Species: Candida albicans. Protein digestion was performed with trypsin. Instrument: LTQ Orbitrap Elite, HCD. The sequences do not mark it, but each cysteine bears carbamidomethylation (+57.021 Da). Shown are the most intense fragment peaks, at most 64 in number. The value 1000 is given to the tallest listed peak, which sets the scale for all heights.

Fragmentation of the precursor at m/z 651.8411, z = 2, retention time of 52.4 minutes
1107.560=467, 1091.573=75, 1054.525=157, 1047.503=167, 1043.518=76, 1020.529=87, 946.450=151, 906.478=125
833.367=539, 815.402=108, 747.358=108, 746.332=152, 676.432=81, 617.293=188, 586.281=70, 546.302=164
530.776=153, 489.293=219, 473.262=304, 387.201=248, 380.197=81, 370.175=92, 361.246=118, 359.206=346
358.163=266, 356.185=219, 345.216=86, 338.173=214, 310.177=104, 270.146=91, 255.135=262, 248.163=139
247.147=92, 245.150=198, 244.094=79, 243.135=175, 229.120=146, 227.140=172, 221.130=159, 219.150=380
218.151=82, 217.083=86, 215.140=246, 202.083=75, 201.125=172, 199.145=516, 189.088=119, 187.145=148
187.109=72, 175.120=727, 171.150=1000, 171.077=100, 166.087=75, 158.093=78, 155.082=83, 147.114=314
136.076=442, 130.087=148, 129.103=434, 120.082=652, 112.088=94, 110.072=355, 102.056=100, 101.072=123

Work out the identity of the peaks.
175.120 → y_1
489.293 → y_4
359.206 → y_6++
473.262 → y_8++
530.776 → y_9++
243.135 → b_2
358.163 → b_3
586.281 → b_5
158.093 → y_1-NH3
815.402 → y_7-NH3
1043.518 → y_9-NH3
215.140 → a_2
102.056 → immonium E
112.088 → immonium R-NH3

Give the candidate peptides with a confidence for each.
LEDIDLDTGRR - 99%

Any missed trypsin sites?
1 altogether: after R10.